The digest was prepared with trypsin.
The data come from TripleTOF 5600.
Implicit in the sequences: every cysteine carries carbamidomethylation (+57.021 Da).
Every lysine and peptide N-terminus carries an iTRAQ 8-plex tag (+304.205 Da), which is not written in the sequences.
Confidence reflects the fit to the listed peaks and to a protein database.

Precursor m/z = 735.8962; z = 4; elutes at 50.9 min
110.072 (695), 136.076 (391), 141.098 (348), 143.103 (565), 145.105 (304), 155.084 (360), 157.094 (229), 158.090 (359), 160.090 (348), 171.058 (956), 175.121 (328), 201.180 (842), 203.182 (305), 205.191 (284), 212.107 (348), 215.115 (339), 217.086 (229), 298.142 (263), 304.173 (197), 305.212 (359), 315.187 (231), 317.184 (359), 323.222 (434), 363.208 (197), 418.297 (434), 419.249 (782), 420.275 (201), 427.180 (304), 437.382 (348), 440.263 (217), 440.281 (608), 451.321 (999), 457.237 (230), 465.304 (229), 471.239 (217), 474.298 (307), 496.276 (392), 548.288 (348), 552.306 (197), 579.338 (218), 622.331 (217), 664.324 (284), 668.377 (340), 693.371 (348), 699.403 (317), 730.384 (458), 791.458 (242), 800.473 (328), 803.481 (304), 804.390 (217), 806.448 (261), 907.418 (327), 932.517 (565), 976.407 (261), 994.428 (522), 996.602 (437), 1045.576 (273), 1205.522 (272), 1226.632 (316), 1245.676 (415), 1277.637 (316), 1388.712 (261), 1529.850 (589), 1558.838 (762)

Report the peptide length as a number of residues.
A total of 24 residues.

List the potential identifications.
STEALPERAEAVHEALESLESVLR
Est. probability: 99%

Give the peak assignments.
m/z 1558.84: b12
m/z 110.07: imm H
m/z 932.52: y8
m/z 730.38: b11++
m/z 1245.68: y11
m/z 158.09: y1-NH3
m/z 305.21: cleaved tag
m/z 693.37: b4
m/z 175.12: y1
m/z 699.40: y6-NH3
m/z 1277.64: b21++
m/z 474.30: y4
m/z 1045.58: y9
m/z 806.45: b5
m/z 1388.71: b10
m/z 465.30: a2
m/z 622.33: b3

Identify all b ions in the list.
b3, b4, b5, b10, b11, b12 and b21.

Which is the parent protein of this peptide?
Utrophin (Utrn, E9Q6R7), residues 1258 to 1281.